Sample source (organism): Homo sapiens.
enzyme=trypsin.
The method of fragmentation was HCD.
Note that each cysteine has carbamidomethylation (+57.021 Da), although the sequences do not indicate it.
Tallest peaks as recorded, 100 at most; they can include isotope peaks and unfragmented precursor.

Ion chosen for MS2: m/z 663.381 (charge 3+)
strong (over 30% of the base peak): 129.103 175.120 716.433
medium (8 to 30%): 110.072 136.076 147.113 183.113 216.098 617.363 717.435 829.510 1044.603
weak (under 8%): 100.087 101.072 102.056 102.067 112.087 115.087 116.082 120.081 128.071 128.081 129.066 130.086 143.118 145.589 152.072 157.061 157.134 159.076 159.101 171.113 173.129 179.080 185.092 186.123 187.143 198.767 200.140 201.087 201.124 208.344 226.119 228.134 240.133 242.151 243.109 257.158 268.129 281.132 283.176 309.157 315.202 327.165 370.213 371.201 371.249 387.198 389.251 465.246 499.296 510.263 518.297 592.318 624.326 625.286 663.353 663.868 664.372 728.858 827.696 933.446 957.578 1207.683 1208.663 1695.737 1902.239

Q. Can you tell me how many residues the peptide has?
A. 17 amino acid residues.

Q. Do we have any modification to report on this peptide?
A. Nope.

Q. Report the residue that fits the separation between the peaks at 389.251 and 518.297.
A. The distance between the peaks is 129.046, which fits the residue mass of glutamate (E), 129.043.

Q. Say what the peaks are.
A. {"175.12": "y1+ +R", "389.25": "y3+ +TI", "518.30": "y4+ +E", "617.36": "y5+ +V", "716.43": "y6+ +V", "829.51": "y7+ +L", "957.58": "y8+ +Q", "1044.60": "y9+ +S", "1207.68": "y10+ +Y", "129.10": "b2++ +KK", "186.12": "b3++ +N", "499.30": "b4+ +Q", "216.10": "internal SQ", "226.12": "internal QP", "242.15": "internal QL", "243.11": "internal NQ", "283.18": "internal PGK", "101.07": "imm(Q)", "102.06": "imm(E)", "112.09": "imm(R-NH3)", "136.08": "imm(Y)", "717.44": "y6+ isotope"}

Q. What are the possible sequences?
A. KKNQPGKYSQLVVETIR (99%)

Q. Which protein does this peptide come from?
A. Histone H1.10 (H1-10, Q92522), residues 41 to 57.

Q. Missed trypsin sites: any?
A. 3 left uncut: after K1, K2 and K7.